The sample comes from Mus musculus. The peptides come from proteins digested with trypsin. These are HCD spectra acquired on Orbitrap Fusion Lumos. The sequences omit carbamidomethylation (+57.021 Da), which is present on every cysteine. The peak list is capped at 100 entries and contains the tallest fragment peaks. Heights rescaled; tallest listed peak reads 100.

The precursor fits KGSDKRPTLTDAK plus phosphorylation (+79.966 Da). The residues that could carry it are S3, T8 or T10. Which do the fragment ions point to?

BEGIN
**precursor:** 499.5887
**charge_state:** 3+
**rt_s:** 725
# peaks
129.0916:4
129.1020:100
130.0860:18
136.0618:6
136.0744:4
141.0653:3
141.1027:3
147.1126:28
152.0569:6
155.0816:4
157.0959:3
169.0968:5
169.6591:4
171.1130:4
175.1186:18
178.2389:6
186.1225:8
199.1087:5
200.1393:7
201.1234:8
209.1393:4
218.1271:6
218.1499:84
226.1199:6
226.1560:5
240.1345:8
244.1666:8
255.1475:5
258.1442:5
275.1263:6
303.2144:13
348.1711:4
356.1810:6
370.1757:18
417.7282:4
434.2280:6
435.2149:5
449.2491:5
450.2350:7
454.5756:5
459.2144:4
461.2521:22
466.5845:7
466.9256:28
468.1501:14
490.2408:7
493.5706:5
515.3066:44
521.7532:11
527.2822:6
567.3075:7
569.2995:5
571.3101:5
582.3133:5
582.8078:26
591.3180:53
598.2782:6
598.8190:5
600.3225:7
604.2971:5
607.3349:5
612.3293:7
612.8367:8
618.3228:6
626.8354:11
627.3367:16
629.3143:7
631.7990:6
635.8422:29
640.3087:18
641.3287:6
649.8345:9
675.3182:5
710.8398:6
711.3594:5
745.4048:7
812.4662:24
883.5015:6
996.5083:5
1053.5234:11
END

Ion evidence (b4 at 468.1501, y9++ at 515.3066 and y7 at 745.4048) fits S3, not T8. S3 fits b4 at 468.1501, y9++ at 515.3066 and y7 at 745.4048; the alternative, T10, fails to. It sits on S3: KGS[+79.9663]DKRPTLTDAK.

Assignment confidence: 99%
Annotation: 129.1020 = y1-H2O; 218.1499 = y2; 591.3180 = b11-H3PO4++; 515.3066 = y9++; 635.8422 = y12-H3PO4++; 466.9256 = p-H3PO4+++; 147.1126 = y1; 130.0860 = y1-NH3; 370.1757 = b4-H3PO4; 640.3087 = b11++; 627.3367 = b12-H3PO4++ 13C; 468.1501 = b4; 626.8354 = b12-H3PO4++; 186.1225 = b2; 201.1234 = y2-NH3; 200.1393 = y2-H2O; 745.4048 = y7; 883.5015 = y8-H2O; 434.2280 = y4; 631.7990 = b11-NH3++; 607.3349 = y11-H3PO4++; 169.0968 = b2-NH3; 255.1475 = b3-H3PO4; 199.1087 = int PT; 171.1130 = int PT-CO